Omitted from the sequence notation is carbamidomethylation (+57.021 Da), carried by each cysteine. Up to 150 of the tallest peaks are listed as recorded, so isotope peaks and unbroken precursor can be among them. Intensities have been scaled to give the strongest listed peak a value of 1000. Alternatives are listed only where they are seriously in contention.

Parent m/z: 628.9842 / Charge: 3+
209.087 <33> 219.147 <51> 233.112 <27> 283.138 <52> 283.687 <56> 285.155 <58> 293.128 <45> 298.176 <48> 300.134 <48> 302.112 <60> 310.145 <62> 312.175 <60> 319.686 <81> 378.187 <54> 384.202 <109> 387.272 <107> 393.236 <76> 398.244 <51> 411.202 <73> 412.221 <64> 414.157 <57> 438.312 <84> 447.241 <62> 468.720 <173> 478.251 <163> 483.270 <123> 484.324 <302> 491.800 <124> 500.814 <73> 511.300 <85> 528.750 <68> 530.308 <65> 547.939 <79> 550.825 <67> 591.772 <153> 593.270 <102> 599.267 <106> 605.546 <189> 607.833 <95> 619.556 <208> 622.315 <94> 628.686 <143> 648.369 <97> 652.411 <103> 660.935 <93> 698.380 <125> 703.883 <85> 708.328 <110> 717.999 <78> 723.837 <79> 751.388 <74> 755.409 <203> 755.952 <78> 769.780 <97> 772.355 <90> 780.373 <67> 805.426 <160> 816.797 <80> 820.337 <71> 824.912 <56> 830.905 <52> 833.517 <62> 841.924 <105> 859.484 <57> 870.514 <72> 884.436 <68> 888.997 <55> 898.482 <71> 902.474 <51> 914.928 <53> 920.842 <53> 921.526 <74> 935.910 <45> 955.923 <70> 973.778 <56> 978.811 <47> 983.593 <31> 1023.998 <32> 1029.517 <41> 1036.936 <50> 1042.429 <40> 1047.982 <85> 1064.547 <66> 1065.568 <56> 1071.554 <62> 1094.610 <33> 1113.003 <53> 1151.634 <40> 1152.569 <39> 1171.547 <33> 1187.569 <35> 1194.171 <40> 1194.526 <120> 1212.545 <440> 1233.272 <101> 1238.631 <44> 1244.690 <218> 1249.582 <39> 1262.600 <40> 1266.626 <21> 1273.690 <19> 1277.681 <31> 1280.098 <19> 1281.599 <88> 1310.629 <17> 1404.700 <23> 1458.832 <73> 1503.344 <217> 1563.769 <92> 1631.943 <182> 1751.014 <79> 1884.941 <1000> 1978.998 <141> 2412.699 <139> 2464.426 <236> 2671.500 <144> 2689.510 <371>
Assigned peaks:
447.241	y3
1064.547	y8
824.912	y13^2+
483.270	b4
411.202	b7^2+
468.720	b8^2+
1212.545	b10
1194.526	b10-H2O
1884.941	prec
Putative IDs: {"HVVFHNSDFEIIWNK": "highly likely"}
Molecular formula: C89H125N23O23 | Calculated mass: 1883.9319 Da | Error: -0.6 ppm | Explained intensity: 19% | Bonds covered: 6 of 14 | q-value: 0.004 | Source protein: Nucleolar protein 8 (Nol8, Q3UHX0) | Organism: Mus musculus | Measured neutral mass: 1883.931 Da | Order not shown by the fragments: H1-V2, V3-F4, H5-S7, F9-E10, W13-K15

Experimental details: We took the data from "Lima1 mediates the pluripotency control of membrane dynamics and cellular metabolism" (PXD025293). In terms of species, the sample is from Mus musculus. Conditions of this sample: treatment: proximity-dependent biotinylation of Lima1 interactors; extract: anti-biotin antibody enrichment of biotinylated peptides. The proteins had been digested by trypsin. The experiment used timsTOF Pro as its mass spectrometer. Charge deconvolution was applied to those fragments whose charge was readable.